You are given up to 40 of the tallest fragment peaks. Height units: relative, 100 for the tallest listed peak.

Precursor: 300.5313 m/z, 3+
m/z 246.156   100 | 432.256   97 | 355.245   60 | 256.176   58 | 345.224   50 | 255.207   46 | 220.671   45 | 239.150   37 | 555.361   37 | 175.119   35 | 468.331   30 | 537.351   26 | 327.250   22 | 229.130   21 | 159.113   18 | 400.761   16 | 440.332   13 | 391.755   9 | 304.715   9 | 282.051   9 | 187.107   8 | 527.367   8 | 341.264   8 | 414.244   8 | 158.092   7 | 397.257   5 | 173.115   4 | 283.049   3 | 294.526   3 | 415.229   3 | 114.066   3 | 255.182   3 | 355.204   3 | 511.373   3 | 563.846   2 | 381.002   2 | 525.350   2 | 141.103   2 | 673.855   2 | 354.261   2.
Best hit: VRVLSVAR 0.99
Modified residues: none | Calculated mass: 898.5712 Da | Protein: Cytosolic arginine sensor for mTORC1 subunit 1 (CASTOR1, Q8WTX7) | Species: Homo sapiens | Measured neutral mass: 898.572 Da | Order not fixed by the main ion series: none
Fragment matches: 158.09 (y1-NH3+), 159.11 (internal SV-CO), 173.12 (y3++), 175.12 (y1+), 187.11 (internal SV), 229.13 (y2-NH3+), 239.15 (b2-NH3+), 246.16 (y2+), 256.18 (b2+), 294.53 (precursor-H2O+++), 327.25 (a3+), 345.22 (y3+), 355.25 (b3+), 391.76 (y7-H2O++), 400.76 (y7++), 414.24 (y4-H2O+), 415.23 (y4-NH3+), 432.26 (y4+), 440.33 (a4+), 468.33 (b4+), 527.37 (a5+), 537.35 (b5-H2O+), 555.36 (b5+)

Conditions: Organism of origin: Homo sapiens. The peptides result from digestion with trypsin. MS2 fragmentation method: HCD.